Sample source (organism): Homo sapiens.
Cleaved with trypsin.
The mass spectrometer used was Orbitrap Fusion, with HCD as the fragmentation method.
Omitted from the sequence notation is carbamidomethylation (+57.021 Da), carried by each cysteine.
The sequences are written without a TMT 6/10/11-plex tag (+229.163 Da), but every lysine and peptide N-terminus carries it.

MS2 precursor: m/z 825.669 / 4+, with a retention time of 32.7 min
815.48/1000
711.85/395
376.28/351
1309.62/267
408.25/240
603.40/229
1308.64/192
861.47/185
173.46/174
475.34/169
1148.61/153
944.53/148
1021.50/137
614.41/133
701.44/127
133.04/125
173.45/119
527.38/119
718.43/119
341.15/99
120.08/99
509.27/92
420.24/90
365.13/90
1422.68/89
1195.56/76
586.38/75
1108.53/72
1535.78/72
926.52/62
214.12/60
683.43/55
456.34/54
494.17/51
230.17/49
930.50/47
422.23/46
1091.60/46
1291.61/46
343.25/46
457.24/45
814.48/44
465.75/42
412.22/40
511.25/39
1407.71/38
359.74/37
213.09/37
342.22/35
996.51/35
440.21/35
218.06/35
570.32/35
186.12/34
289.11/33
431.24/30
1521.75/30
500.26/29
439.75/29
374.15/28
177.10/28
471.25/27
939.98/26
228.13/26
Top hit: ILASSCCSSNILGSVNVCGFEPDQVK
Confidence: 99%
Chemical formula: C134[13C]8H233N35[15N]2O46S3
Theoretical neutral mass: 3298.6402 Da
Species: Homo sapiens
Fragment ions: 376.28 -> y1, 475.34 -> y2, 603.40 -> y3, 718.43 -> y4, 815.48 -> y5, 408.25 -> y5²⁺, 944.53 -> y6, 1091.60 -> y7, 1148.61 -> y8, 1308.64 -> y9, 1407.71 -> y10, 1521.75 -> y11, 343.25 -> b1, 456.34 -> b2, 527.38 -> b3, 614.41 -> b4, 701.44 -> b5, 861.47 -> b6, 1021.50 -> b7, 1108.53 -> b8, 1195.56 -> b9, 1309.62 -> b10, 1422.68 -> b11, 1535.78 -> b12, 586.38 -> y3-NH3, 926.52 -> y6-H2O, 683.43 -> b5-H2O, 186.12 -> internal VN-CO, 213.09 -> internal PD, 214.12 -> internal VN, 218.06 -> internal CG, 228.13 -> internal NI, 289.11 -> internal SSN, 341.15 -> internal PDQ, 365.13 -> internal CGF, 374.15 -> internal NVC, 440.21 -> internal PDQV, 494.17 -> internal CGFE, 120.08 -> imm(F), 133.04 -> imm(C(cam)), 230.17 -> whole tag